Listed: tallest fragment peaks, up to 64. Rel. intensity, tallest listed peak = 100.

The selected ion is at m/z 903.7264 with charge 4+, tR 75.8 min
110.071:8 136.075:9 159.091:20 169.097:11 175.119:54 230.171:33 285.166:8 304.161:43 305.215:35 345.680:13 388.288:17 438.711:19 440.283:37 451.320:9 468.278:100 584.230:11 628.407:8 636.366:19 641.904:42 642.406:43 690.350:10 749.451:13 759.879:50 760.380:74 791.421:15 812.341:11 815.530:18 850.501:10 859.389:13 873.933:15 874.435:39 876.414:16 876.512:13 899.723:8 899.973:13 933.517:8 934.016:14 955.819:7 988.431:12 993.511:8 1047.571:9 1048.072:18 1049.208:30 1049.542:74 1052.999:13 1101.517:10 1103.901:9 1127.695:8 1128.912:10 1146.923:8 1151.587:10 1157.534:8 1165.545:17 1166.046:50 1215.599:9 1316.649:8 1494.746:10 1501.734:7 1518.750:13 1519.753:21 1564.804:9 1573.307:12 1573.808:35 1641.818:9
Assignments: y1 +R = 175.119 | y2 +E = 304.161 | y5 +TRE = 690.350 | y5^2 = 345.680 | y7 +GE = 876.414 | y7^2 = 438.711 | y12 = 1518.750 | y12^2 = 759.879 | y14^2 +ID = 873.933 | y19^2 = 1165.545 | b1 +[TMTpro]-Y = 468.278 | b3 +PA = 636.366 | b4 +L = 749.451 | b5 +T = 850.501 | b6^2 +K[TMTpro] = 641.904 | b11^2 = 933.517 | b13^2 +ID = 1047.571 | y7-NH3 = 859.389 | y8-NH3 = 988.431 | y9-NH3 = 1101.517 | y12-NH3 = 1501.734 | a1 = 440.283 | int PA = 169.097 | int PENQD = 584.230 | int PALTK[TMTpro] = 815.530 | imm. Y = 136.075 | imm. W = 159.091 | cleaved tag = 305.215 | b6^2 isotope = 642.406 | y12^2 isotope = 760.380 | b11^2 isotope = 934.016 | b13^2 isotope = 1048.072 | y12 isotope = 1519.753
Hits:
- [TMTpro]-YPALTK[TMTpro]PENQDIDWTLLEGETREER: 90%
Modifications: a TMTpro tag on the N-terminus and a TMTpro tag on K6
Precursor mass error: +0.0 ppm
Explained intensity: 61%
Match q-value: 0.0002
Measured neutral mass: 3610.876 Da
Stretches of unproven order: P2-A3, P7-D11, I12-D13, W14-E18, G19-E20, T21-E23

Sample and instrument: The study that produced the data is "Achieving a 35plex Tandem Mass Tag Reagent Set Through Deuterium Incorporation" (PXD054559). This one is from Homo sapiens. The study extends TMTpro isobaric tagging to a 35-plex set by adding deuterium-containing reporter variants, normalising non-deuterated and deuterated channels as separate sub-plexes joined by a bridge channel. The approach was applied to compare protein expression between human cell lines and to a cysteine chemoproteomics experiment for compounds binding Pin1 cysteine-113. Conditions of this sample: material: cells. Digestion was done with trypsin. Fragmentation = HCD.